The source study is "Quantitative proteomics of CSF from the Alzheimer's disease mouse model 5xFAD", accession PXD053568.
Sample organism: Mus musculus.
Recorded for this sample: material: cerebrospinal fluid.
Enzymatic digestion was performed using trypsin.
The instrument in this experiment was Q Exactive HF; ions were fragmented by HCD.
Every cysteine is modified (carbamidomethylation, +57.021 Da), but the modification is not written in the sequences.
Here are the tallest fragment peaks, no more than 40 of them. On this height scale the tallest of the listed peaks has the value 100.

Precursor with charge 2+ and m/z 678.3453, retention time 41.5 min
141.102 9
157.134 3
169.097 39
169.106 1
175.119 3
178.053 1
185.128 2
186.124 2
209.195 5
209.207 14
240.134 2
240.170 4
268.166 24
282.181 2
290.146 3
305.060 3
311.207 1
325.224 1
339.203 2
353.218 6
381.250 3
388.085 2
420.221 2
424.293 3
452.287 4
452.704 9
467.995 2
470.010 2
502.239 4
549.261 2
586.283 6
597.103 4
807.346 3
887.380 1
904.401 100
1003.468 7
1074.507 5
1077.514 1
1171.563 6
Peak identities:
mz,ion
175.119,y1
420.221,y4
549.261,y5
807.346,y7
904.401,y8
452.704,y8^2+
1003.468,y9
502.239,y9^2+
1074.507,y10
1171.563,y11
586.283,y11^2+
185.128,b2
282.181,b3
353.218,b4
452.287,b5
887.380,y8-NH3
157.134,a2
325.224,a4
424.293,a5
141.102,int. AP-CO
169.097,int. AP
240.134,int. APA
268.166,int. PAV
339.203,int. APAV
Likeliest peptide: LAPAVPEEESSAR
Confidence: 99%
PTMs: none
Monoisotopic mass: 1354.6729 Da
Intensity explained: 83%
Bonds covered: 8 of 12
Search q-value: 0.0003
Protein match: A disintegrin and metalloproteinase with thrombospondin motifs 1 (Adamts1, P97857)
Location: 176-188
Species: Mus musculus
Measured neutral mass: 1354.676 Da